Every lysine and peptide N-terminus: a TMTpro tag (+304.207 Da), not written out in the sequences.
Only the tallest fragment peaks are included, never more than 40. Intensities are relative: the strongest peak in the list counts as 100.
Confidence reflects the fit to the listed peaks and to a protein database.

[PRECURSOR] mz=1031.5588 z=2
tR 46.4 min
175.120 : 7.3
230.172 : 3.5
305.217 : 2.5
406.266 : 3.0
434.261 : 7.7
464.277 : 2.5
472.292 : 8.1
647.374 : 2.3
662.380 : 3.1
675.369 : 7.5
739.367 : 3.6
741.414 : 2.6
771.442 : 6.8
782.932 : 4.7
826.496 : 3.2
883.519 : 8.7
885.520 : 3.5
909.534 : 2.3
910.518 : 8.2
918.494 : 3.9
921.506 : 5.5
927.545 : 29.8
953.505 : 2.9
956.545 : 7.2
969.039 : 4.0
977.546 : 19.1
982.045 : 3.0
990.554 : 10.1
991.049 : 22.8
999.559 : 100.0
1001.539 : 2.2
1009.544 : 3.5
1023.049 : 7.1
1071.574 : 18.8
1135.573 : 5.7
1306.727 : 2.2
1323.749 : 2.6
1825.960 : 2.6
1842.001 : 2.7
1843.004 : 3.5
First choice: EM[+15.9949]GTPLADTPTRPVTR
Chance of being right: 90%
Other contenders: -
Modified residues: oxidation on M2 | Error: +8.8 ppm | Source protein: Dihydropyrimidinase-related protein 5 (Dpysl5, Q9EQF6) | Organism: Mus musculus
Assigned peaks: 999.559 is parent-CH4SO++, 927.545 is y8+, 1071.574 is b8-CH4SO+, 910.518 is y8-NH3+, 472.292 is y4+, 434.261 is b1+, 675.369 is b4-CH4SO+, 175.120 is y1+, 956.545 is b7-CH4SO+, 1023.049 is parent-NH3++, 1135.573 is b8+, 739.367 is b4+, 826.496 is y7+, 662.380 is y12++, 406.266 is a1+, 741.414 is y14++, 1323.749 is y12+, 305.217 is tag ion, 464.277 is y8++, 909.534 is y8-H2O+, 1306.727 is y12-NH3+

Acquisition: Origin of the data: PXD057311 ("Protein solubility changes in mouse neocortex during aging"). Sample origin: Mus musculus. Sample conditions: run type: fraction series; material: neocortex; fraction: basic pH fraction 42. The enzyme used for digestion was trypsin. Spectra were recorded on Orbitrap Exploris 480 using HCD fragmentation.